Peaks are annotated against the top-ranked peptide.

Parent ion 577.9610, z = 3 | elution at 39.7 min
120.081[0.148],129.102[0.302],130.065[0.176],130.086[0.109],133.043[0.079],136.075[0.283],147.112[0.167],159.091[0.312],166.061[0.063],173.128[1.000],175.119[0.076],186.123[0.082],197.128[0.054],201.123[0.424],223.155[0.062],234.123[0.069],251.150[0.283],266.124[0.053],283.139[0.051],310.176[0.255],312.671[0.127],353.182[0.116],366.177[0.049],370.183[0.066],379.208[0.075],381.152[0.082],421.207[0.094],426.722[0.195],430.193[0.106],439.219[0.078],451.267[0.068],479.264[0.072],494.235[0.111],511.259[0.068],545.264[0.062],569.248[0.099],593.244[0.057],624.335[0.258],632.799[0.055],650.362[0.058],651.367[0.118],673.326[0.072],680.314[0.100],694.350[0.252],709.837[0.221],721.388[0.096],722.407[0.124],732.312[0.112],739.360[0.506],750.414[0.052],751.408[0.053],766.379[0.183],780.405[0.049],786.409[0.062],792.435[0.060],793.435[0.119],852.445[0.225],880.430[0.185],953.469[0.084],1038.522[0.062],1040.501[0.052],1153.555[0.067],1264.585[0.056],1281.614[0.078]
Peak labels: 147.112 -> y(1) +K; 310.176 -> y(2) +Y; 439.219 -> y(3) +E; 624.335 -> y(5) +GK; 312.671 -> y(5)^2; 739.360 -> y(6) +N[Deamidated]; 370.183 -> y(6)^2; 852.445 -> y(7) +L; 426.722 -> y(7)^2; 1038.522 -> y(8) +W; 1153.555 -> y(9) +D; 1281.614 -> y(10) +Q; 709.837 -> y(11)^2 +H; 766.379 -> y(12)^2 +L; 511.259 -> y(12)^3; 201.123 -> b(2) +TV; 451.267 -> b(4) +LH; 694.350 -> b(6) +QD; 880.430 -> b(7) +W; 129.102 -> y(1)-H2O; 130.086 -> y(1)-NH3; 421.207 -> y(3)-H2O; 1264.585 -> y(10)-NH3; 632.799 -> y(10)-NH3^2; 173.128 -> a(2); 186.123 -> int GK; 223.155 -> int LH-CO; 251.150 -> int LH; 266.124 -> int HQ; 379.208 -> int LHQ; 381.152 -> int HQD; 430.193 -> int N[Deamidated]GKE; 494.235 -> int LHQD; 136.075 -> imm(Y); 159.091 -> imm(W)
Interpretation: TVLHQDWLN[Deamidated]GKEYK, 99%
Chemical formula: C79H118N20O24; Calculated mass: 1730.8628 Da; Mass error: -0.9 ppm; Backbone bonds with an ion: 11 of 13; Precursor neutral mass: 1730.861 Da

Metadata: Material from Homo sapiens was analysed. Sample conditions: material: serum antibodies; clinical group: pemphigus; extract: desmoglein affinity column unbound fraction; method: LC-MS/MS, Q Exactive Plus. Fragmentation mode: HCD.